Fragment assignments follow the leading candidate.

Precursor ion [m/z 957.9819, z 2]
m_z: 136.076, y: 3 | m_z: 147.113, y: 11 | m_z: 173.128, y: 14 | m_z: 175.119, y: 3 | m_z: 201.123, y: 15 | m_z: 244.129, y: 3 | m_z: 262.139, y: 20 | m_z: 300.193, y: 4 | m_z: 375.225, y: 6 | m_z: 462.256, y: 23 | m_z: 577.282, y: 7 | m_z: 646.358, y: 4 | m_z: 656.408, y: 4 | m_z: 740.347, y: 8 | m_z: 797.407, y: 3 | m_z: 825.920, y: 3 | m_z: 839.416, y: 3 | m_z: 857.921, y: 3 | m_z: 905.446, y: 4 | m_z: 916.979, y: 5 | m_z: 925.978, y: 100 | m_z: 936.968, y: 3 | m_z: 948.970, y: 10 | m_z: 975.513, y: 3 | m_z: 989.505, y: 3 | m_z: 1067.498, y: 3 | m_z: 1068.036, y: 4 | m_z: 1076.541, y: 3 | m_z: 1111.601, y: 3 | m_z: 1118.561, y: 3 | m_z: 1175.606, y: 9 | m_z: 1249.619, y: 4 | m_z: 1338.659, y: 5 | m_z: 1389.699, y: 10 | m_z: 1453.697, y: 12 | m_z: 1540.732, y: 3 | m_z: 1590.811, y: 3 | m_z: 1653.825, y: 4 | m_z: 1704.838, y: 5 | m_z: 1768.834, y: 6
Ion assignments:
precursor-CH4SO^2	925.978
y(4)	462.256
y(2)	262.139
b(2)	201.123
a(2)	173.128
b(13)	1453.697
y(1)	147.113
b(13)-CH4SO	1389.699
precursor-H2O^2	948.970
b(11)	1175.606
y(6)	740.347
y(5)	577.282
b(16)	1768.834
y(3)	375.225
b(16)-CH4SO	1704.838
b(12)	1338.659
b(3)	300.193
b(15)	1653.825
b(6)	656.408
immonium Y	136.076
y(2)-H2O	244.129
y(15)^2	857.921
y(15)-CH4SO^2	825.920
b(14)	1540.732
b(9)	989.505
y(7)	839.416
b(10)	1076.541
Sequence: TVVTVREGM(ox)SVYDSLDK 0.99
Elemental formula: C81H135N21O30S; Error: +4.6 ppm; Bond coverage: 11 of 16; Precursor neutral mass: 1913.949 Da; Order taken from the database: T1-V2, T4-R6, E7-M9

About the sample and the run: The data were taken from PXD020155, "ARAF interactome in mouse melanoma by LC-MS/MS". Species: Mus musculus. Experimental condition: strain: NRAS-mutated mouse melanoma cells; material: cultured melanoma cells; medium: HAM F-12 with 10% fetal bovine serum; extract: anti-ARAF immunoprecipitation, on-bead tryptic digest. Proteins were cut into peptides with trypsin. Fragmentation by HCD; spectra measured on Q Exactive HF-X.